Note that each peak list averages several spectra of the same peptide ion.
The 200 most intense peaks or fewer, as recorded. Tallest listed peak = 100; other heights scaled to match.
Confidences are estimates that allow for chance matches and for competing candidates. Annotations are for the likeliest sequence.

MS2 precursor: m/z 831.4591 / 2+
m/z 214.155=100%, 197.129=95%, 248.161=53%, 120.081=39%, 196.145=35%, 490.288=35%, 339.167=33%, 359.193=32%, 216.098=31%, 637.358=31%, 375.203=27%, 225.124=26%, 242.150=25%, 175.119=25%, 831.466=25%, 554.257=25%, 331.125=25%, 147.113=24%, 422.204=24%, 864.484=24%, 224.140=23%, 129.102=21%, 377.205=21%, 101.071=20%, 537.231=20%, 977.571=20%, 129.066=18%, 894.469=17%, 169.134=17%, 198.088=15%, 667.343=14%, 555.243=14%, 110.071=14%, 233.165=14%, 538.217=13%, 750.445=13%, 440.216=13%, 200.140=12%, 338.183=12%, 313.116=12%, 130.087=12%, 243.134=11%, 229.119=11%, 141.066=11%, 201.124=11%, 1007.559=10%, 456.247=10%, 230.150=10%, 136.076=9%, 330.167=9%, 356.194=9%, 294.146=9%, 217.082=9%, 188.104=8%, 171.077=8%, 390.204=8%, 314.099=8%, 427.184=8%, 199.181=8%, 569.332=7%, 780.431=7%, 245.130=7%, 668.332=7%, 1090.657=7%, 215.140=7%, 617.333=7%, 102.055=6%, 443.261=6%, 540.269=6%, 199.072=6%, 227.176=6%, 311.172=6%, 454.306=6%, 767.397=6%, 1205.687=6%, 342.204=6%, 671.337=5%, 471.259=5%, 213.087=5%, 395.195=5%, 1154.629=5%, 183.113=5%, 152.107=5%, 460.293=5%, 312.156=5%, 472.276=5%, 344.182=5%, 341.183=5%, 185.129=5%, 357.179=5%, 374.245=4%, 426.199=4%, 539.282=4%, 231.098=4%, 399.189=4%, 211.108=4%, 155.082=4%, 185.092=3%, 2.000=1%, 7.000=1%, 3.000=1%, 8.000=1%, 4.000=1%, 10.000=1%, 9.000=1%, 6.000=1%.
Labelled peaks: 147.113 -> y1 +K, 248.161 -> y2 +T, 377.205 -> y3 +E, 490.288 -> y4 +L, 637.358 -> y5 +F, 750.445 -> y6 +L, 864.484 -> y7 +N, 977.571 -> y8 +I, 1090.657 -> y9 +I, 1205.687 -> y10 +D, 242.150 -> b2 +QL, 356.194 -> b3 +N, 129.102 -> y1-18, 130.087 -> y1-17, 230.150 -> y2-18, 359.193 -> y3-18, 472.276 -> y4-18, 224.140 -> b2-18, 225.124 -> b2-17, 338.183 -> b3-18, 339.167 -> b3-17, 440.216 -> b4-17, 554.257 -> b5-18, 555.243 -> b5-17, 667.343 -> b6-18, 668.332 -> b6-17, 780.431 -> b7-18, 894.469 -> b8-18, 1007.559 -> b9-18, 1154.629 -> b10-18, 101.071 -> a1, 214.155 -> a2, 831.466 -> parent^2, 188.104 -> internal-NT-28, 198.088 -> internal-NT-18, 199.072 -> internal-TD-18, 199.181 -> internal-II-28, 201.124 -> internal-DI-28, 213.087 -> internal-ET-18, 215.140 -> internal-LE-28, 216.098 -> internal-NT, 217.082 -> internal-TD, 227.176 -> internal-II, 229.119 -> internal-DI, 231.098 -> internal-ET, 243.134 -> internal-LE, 312.156 -> internal-TDI-18, 313.116 -> internal-NTD-18, 330.167 -> internal-TDI, 331.125 -> internal-NTD, 342.204 -> internal-DII, 344.182 -> internal-LET, 374.245 -> internal-LFL, 375.203 -> internal-NLF, 390.204 -> internal-FLE, 454.306 -> internal-IINL, 456.247 -> internal-DIIN, 102.055 -> Imm-E, 120.081 -> Imm-F
Likeliest peptide: QLNTDIINLFLETK - 99%
PTMs: none
Molecular formula: C75H124N18O24
Monoisotopic mass: 1660.9036 Da
Matched intensity: 69%

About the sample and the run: The sample was taken from Escherichia coli. Fragment ions were generated by HCD.